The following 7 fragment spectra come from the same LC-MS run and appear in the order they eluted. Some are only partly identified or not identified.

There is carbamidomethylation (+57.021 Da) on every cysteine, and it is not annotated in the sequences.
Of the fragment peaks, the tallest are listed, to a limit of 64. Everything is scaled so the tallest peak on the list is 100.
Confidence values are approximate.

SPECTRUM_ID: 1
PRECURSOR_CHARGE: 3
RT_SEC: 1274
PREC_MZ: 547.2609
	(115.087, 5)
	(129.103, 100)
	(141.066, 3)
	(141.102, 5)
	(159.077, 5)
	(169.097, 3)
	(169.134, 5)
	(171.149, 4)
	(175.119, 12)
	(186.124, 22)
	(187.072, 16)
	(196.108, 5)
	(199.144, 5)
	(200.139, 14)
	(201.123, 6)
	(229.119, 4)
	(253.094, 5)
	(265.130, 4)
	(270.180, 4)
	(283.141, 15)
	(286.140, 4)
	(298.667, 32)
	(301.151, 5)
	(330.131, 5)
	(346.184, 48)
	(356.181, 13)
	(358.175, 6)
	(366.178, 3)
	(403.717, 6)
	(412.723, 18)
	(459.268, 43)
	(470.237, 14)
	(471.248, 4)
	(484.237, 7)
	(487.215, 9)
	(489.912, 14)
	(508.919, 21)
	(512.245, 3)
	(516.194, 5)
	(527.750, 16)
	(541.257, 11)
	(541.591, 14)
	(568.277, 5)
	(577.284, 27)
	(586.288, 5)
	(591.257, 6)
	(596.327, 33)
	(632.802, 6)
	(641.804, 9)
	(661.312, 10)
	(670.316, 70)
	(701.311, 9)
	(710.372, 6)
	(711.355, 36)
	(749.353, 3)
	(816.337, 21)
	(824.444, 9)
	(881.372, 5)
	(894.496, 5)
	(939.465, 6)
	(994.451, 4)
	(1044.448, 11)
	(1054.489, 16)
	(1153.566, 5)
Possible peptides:
  WIEQHMNPDLSNR, 0.60
Fragment matches:
ion	m/z
precursor-NH3^3	541.591
y1	175.119
precursor-H2O^3	541.257
b10^2	632.802
y3-H2O	358.175
y5-H2O	586.288

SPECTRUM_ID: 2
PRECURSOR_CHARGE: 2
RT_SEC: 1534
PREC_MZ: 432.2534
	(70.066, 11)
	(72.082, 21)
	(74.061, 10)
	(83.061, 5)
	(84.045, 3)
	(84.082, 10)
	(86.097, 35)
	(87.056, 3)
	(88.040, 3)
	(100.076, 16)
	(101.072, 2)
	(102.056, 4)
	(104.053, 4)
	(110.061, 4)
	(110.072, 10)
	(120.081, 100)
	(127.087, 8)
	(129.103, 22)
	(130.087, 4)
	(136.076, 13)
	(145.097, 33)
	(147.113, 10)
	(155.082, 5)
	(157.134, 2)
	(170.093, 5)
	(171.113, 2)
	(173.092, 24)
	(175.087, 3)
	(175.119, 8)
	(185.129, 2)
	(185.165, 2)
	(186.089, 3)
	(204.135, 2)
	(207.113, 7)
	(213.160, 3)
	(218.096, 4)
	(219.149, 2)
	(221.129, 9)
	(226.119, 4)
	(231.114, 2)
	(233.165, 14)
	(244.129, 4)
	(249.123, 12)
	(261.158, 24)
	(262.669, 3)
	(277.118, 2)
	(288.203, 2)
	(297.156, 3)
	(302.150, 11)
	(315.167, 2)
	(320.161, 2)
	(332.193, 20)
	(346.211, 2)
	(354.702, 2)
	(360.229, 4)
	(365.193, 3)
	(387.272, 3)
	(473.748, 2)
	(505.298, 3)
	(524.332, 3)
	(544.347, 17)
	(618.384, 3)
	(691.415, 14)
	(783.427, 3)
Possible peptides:
  ATFLVANK, 0.99
Mods: none; Calculated mass: 862.4913 Da; Source protein: GTPase Der (der, Q7N702); Protein positions: 112-119; Organism: Photorhabdus laumondii; Order taken from the database: A1-T2, L4-V5
Fragment matches:
ion	m/z
Imm-F	120.081
Imm-L/I	86.097
a2	145.097
y2	261.158
b2	173.092
y1-H2O	129.103
Imm-V	72.082
y3	332.193
y5	544.347
y6	691.415
int(TF)	249.123
b3-H2O	302.150
y1	147.113
Imm-T	74.061
Imm-K-NH3	84.082
int(TF-CO)	221.129
b2-H2O	155.082
y1-NH3	130.087
y2-NH3	244.129
int(FLV)	360.229
Imm-N	87.056
int(AN)	186.089
int(LV)	213.160
b3	320.161
int(TF-H2O)	231.114
y3-NH3	315.167
int(LV-CO)	185.165
int(VA)	171.113
y6^2	346.211

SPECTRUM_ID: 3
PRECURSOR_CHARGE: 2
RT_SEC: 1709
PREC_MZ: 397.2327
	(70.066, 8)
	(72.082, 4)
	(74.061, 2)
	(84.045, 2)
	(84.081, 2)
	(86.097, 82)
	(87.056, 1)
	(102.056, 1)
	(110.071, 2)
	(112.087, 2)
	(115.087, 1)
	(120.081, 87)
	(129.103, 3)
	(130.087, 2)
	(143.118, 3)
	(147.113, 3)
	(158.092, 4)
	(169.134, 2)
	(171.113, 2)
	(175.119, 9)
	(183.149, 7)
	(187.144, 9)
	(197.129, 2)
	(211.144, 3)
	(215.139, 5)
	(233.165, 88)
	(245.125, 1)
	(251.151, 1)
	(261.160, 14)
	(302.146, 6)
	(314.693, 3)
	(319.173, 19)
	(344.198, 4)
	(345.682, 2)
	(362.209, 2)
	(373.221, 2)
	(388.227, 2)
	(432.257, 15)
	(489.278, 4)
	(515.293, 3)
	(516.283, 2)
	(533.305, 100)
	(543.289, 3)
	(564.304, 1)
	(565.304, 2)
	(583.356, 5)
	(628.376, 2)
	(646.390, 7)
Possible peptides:
  FITIGSR, 0.99
Mods: none; Calculated mass: 792.4494 Da; Source protein: PAS domain-containing protein (GPY51_20125, A0A6L9JNZ1); Protein positions: 221-227; Organism: Photorhabdus laumondii; Order taken from the database: G5-S6
Fragment matches:
ion	m/z
y5	533.305
a2	233.165
Imm-F	120.081
Imm-L/I	86.097
y3	319.173
y4	432.257
b2	261.160
int(IT-CO)	187.144
y1	175.119
y6	646.390
y3-NH3	302.146
int(IT)	215.139
y1-NH3	158.092
b3-H2O	344.198
y6-H2O^2	314.693
int(IG-CO)	143.118
y5-H2O	515.293
b3	362.209
y5-NH3	516.283
int(IT-H2O)	197.129
precursor-H2O^2	388.227
int(IG)	171.113
Imm-T	74.061
Imm-R-NH3	112.087
y6-H2O	628.376
y2-NH3	245.125

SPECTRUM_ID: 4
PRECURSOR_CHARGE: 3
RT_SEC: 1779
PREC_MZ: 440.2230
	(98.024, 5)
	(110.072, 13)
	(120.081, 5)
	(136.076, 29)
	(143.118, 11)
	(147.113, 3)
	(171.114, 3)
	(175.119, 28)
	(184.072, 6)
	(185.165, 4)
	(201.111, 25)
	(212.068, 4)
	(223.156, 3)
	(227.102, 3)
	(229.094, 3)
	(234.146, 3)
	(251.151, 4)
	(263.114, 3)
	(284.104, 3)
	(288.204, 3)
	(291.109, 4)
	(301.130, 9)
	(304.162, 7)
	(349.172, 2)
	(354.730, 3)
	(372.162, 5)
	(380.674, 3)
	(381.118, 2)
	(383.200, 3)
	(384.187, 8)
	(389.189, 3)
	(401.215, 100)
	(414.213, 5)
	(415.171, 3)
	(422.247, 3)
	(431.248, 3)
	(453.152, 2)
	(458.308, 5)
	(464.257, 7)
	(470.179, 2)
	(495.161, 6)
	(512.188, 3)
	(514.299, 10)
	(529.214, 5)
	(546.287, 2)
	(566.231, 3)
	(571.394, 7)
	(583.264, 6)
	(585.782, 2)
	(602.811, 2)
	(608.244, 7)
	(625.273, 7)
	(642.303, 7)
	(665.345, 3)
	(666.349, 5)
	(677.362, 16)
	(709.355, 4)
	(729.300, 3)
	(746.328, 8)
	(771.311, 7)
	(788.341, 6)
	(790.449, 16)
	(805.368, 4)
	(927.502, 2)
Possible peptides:
  NNYHLYIPER, 0.99
Mods: none; Calculated mass: 1317.6466 Da; Source protein: PAS domain-containing protein (GPY51_20125, A0A6L9JNZ1); Protein positions: 211-220; Organism: Photorhabdus laumondii; Order taken from the database: none
Fragment matches:
ion	m/z
y3	401.215
Imm-Y	136.076
y1	175.119
y3^2	201.111
y6	790.449
y5	677.362
Imm-H	110.072
y4	514.299
int(YH)	301.130
y3-NH3	384.187
y7^2	464.257
b5	642.303
b5-NH3	625.273
y2	304.162
b6-NH3	788.341
int(YHL)	414.213
b4	529.214
int(HL)	251.151
b6	805.368
b2-NH3	212.068
b4-NH3	512.188
y3-H2O	383.200
b2	229.094
int(HL-CO)	223.156
int(NYH)	415.171
int(PE)	227.102
y9^2	602.811
y7	927.502

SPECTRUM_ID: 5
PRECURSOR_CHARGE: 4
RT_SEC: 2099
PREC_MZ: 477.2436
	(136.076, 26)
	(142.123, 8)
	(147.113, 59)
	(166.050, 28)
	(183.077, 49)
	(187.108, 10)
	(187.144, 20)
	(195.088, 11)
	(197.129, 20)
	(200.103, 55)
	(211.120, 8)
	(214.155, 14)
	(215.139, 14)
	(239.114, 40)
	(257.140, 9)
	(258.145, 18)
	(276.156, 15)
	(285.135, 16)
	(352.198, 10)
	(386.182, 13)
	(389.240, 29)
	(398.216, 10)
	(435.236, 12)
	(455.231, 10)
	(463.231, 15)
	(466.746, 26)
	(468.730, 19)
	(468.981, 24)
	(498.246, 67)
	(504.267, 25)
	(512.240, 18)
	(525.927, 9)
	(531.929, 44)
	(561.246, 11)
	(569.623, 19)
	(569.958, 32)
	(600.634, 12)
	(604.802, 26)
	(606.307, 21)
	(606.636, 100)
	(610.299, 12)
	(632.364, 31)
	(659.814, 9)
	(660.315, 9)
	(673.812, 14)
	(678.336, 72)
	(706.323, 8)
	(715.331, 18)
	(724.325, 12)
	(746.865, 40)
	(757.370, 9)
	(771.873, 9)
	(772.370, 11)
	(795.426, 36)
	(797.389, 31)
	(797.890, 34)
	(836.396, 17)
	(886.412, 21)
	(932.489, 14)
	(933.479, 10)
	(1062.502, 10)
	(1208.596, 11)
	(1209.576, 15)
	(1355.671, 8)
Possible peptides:
  AQITHFFEHYKDLEK, 0.99
Mods: none; Calculated mass: 1904.9421 Da; Source protein: Inorganic pyrophosphatase (ppa, A0A6L9JM01); Protein positions: 133-147; Organism: Photorhabdus laumondii; Order taken from the database: A1-Q2, F7-E8
Fragment matches:
ion	m/z
y10^2	678.336
y11^3	498.246
y1	147.113
b2	200.103
b2-NH3	183.077
y12^3	531.929
y11^2	746.865
int(TH)	239.114
y6	795.426
y12^2 13C	797.890
y13^3 13C	569.958
y5	632.364
y12^2	797.389
y3	389.240
y7^2	466.746
y9^2	604.802
Imm-Y	136.076
y4	504.267
int(IT-CO)	187.144
int(IT-H2O)	197.129
y13^3	569.623
y2-H2O	258.145
int(HF)	285.135
y2	276.156
int(IT)	215.139
y7	932.489
int(THF)	386.182
int(HFFE)	561.246
y9	1208.596
int(ITH)	352.198
y7 13C	933.479
y6^2	398.216
int(HF-CO)	257.140
y10	1355.671
int(TH-CO)	211.120

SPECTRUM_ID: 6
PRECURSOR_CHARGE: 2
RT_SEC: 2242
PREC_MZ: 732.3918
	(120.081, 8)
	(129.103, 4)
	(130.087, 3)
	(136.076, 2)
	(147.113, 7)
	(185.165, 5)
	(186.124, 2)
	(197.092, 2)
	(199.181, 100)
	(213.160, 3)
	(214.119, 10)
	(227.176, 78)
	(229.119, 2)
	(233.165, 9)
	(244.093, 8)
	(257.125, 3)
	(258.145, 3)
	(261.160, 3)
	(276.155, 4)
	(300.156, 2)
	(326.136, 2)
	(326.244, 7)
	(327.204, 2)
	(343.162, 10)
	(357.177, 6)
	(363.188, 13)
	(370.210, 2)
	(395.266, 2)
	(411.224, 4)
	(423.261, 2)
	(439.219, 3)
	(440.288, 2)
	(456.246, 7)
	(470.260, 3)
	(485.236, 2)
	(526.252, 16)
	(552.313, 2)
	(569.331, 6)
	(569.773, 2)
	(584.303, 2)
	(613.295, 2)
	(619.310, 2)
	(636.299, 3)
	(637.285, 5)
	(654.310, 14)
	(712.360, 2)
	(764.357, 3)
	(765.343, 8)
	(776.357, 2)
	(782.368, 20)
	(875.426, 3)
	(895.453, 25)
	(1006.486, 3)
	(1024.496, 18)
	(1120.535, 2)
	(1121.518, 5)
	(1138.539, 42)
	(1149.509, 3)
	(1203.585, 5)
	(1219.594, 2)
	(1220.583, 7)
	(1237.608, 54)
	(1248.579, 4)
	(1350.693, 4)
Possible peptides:
  IIVNELQQYSEK, 0.99
Mods: none; Calculated mass: 1462.7668 Da; Source protein: GTPase Obg (obg, Q7MYX6); Protein positions: 261-272; Organism: Photorhabdus laumondii; Order taken from the database: none
Fragment matches:
ion	m/z
a2	199.181
b2	227.176
y10	1237.608
y9	1138.539
y7	895.453
y6	782.368
y8	1024.496
y4	526.252
y5	654.310
y3	363.188
int(VN)	214.119
int(VNE)	343.162
int(NE)	244.093
y6-NH3	765.343
y1	147.113
b3	326.244
int(IVNE)	456.246
y10-NH3	1220.583
int(NEL)	357.177
b5	569.331
y9-NH3	1121.518
int(IV-CO)	185.165
y5-NH3	637.285
y1-H2O	129.103
y11	1350.693
y2	276.155
int(IV)	213.160
y2-H2O	258.145
y6-H2O	764.357
y1-NH3	130.087
y5-H2O	636.299
y8-H2O	1006.486
int(QQ)	257.125
int(LQQ)	370.210
int(IVN)	327.204
y9^2	569.773
Imm-Y	136.076
int(VN-CO)	186.124
y10-H2O	1219.594
int(NELQ)	485.236
b4	440.288
y10^2	619.310
b4-NH3	423.261
y9-H2O	1120.535

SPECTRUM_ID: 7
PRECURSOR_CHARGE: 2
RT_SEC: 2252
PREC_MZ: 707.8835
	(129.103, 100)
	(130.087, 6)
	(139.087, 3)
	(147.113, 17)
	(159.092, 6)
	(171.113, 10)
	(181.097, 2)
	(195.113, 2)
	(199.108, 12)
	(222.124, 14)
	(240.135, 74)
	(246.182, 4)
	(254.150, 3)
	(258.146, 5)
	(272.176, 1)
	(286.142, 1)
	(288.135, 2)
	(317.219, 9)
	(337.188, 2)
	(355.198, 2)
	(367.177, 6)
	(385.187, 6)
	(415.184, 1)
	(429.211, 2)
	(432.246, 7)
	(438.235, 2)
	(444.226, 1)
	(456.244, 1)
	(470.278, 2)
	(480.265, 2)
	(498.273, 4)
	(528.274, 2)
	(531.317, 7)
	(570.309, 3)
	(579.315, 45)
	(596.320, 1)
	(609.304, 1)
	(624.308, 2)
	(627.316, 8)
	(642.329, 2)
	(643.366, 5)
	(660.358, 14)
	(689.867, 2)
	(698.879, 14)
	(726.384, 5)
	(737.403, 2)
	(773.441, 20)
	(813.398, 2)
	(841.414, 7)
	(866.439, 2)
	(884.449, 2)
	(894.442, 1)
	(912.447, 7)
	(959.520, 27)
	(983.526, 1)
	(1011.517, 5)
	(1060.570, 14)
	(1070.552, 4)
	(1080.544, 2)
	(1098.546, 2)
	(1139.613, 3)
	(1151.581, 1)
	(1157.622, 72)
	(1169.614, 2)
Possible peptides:
  EKPTWLEVDAVK, 0.99
Mods: none; Calculated mass: 1413.7504 Da; Source protein: Small ribosomal subunit protein uS4 (rpsD, Q7MYH4); Protein positions: 166-177; Organism: Photorhabdus laumondii; Order taken from the database: none
Fragment matches:
ion	m/z
y1-H2O	129.103
b2-H2O	240.135
y10	1157.622
y10^2	579.315
y8	959.520
y7	773.441
y1	147.113
precursor-H2O^2	698.879
y9	1060.570
y6	660.358
int(PT)	199.108
int(AV)	171.113
y3	317.219
int(PTWLE)	627.316
y5	531.317
y4	432.246
y1-NH3	130.087
int(PTW)	385.187
int(PTW-H2O)	367.177
Imm-W	159.092
y11^2	643.366
int(PTWLEV)	726.384
b2	258.146
a9	1070.552
y2	246.182
int(PTWL)	498.273
y10-H2O^2	570.309
y10-H2O	1139.613
b3	355.198
y8^2	480.265
int(PT-H2O)	181.097
b5-H2O	624.308
b5	642.329
b9-H2O	1080.544
b4-H2O	438.235
b6-H2O	737.403
int(WLEV)	528.274
b7-H2O	866.439
b7	884.449
int(TW)	288.135
int(WLE)	429.211
b9	1098.546
b3-H2O	337.188
b4	456.244
b8	983.526
int(EVDA)	415.184
b10-H2O	1151.581
int(VDA)	286.142

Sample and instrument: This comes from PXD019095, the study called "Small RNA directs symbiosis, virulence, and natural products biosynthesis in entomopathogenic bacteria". Material from Photorhabdus laumondii was analysed. Protease used: trypsin. The instrument in this experiment was Q Exactive.